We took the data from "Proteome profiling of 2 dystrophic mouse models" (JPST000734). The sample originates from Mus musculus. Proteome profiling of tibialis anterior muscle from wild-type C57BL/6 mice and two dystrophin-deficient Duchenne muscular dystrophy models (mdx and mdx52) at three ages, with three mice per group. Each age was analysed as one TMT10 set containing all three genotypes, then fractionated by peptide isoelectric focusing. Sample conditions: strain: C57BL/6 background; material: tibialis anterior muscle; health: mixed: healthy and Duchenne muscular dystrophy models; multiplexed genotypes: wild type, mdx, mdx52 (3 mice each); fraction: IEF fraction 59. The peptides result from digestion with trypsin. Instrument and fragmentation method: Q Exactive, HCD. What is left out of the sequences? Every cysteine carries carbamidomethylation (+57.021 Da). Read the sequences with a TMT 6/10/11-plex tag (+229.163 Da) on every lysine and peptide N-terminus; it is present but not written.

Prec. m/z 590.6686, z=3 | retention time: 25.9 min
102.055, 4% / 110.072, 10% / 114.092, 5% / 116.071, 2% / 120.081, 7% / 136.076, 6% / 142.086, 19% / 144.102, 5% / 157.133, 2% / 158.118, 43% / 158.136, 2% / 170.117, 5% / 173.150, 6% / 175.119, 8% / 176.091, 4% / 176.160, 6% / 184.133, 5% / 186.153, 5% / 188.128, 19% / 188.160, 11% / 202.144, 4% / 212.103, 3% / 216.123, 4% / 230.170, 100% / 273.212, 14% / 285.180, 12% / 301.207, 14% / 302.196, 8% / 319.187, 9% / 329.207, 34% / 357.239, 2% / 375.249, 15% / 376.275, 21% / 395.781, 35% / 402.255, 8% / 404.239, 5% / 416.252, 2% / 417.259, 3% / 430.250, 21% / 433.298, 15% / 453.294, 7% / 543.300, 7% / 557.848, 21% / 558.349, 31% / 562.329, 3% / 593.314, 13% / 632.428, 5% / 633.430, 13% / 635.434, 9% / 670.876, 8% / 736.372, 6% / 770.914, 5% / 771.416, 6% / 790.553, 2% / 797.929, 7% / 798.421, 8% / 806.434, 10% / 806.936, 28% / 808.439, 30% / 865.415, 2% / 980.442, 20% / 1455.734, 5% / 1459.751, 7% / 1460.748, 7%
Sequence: AEYE(me)EDKGK
Est. probability: 85%
Other contenders: something else (prob. 15%)
Elemental formula: C70[13C]12H131N14[15N]3O25
Precursor mass error: +1.4 ppm
Explained intensity: 39%
Bonds covered: 8 of 8
Species: Mus musculus
Measured neutral mass: 1768.984 Da
Order not shown by the fragments: none
Interpreted peaks:
102.055, 4% [E immonium] / 110.072, 10% [?] / 114.092, 5% [?] / 116.071, 2% [?] / 120.081, 7% [?] / 136.076, 6% [Y immonium] / 142.086, 19% [?] / 144.102, 5% [?] / 157.133, 2% [?] / 158.118, 43% [?] / 158.136, 2% [?] / 170.117, 5% [?] / 173.150, 6% [?] / 175.119, 8% [?] / 176.091, 4% [?] / 176.160, 6% [?] / 184.133, 5% [?] / 186.153, 5% [?] / 188.128, 19% [?] / 188.160, 11% [?] / 202.144, 4% [?] / 212.103, 3% [?] / 216.123, 4% [?] / 230.170, 100% [intact tag] / 273.212, 14% [a1] / 285.180, 12% [?] / 301.207, 14% [b1] / 302.196, 8% [?] / 319.187, 9% [?] / 329.207, 34% [?] / 357.239, 2% [?] / 375.249, 15% [?] / 376.275, 21% [y1] / 395.781, 35% [y3 2+] / 402.255, 8% [a2] / 404.239, 5% [?] / 416.252, 2% [?] / 417.259, 3% [?] / 430.250, 21% [b2] / 433.298, 15% [y2] / 453.294, 7% [y4 2+] / 543.300, 7% [?] / 557.848, 21% [?] / 558.349, 31% [?] / 562.329, 3% [?] / 593.314, 13% [b3] / 632.428, 5% [?] / 633.430, 13% [?] / 635.434, 9% [?] / 670.876, 8% [y7 2+] / 736.372, 6% [b4] / 770.914, 5% [?] / 771.416, 6% [?] / 790.553, 2% [y3] / 797.929, 7% [?] / 798.421, 8% [?] / 806.434, 10% [?] / 806.936, 28% [?] / 808.439, 30% [?] / 865.415, 2% [b5] / 980.442, 20% [b6] / 1455.734, 5% [?] / 1459.751, 7% [?] / 1460.748, 7% [?]